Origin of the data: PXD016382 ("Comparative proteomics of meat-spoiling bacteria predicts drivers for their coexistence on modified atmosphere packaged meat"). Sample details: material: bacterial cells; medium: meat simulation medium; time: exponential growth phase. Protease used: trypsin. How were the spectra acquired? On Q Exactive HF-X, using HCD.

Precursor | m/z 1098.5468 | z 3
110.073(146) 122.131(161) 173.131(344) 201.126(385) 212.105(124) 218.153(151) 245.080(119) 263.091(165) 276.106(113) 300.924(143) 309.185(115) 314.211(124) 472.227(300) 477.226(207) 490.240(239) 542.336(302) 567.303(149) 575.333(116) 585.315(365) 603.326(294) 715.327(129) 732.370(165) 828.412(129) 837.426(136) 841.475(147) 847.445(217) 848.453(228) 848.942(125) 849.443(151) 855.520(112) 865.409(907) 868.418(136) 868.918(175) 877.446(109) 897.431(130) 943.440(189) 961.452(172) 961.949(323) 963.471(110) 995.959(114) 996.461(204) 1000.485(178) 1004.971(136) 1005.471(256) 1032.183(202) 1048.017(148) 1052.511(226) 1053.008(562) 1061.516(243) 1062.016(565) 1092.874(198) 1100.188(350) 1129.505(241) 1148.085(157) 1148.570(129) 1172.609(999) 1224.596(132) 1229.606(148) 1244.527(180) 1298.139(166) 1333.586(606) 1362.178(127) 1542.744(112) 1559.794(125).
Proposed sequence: TVLEEGAHYGDQQIGHGESIPIDMSSPNIAK (90%)
Modifications: none
Formula: C141H221N39O50S
Precursor mass error: +15.6 ppm
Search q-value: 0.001
Source protein: Arginine--tRNA ligase (argS, A0AAW8RDA5)
Precursor neutral mass: 3292.619 Da
Order not shown by the fragments: T1-V2, E4-H8, G10-H16, G17-E18, P21-D23, M24-S26, P27-I29, A30-K31
Fragment ions:
110.073,Imm-H
173.131,a2
201.126,b2
218.153,y2
314.211,b3
542.336,y5
837.426,b8
847.445,y8
848.453,y8 M+1
868.418,b16 2+
868.918,b16 2+ M+1
961.452,b18 2+
961.949,b18 2+ M+1
995.959,b19-H2O 2+
996.461,b19-NH3 2+
1000.485,b9
1004.971,b19 2+
1005.471,b19 2+ M+1
1052.511,b20-H2O 2+
1053.008,b20-H2O 2+ M+1
1061.516,b20 2+
1062.016,b20 2+ M+1
1092.874,parent-NH3 3+
1172.609,y11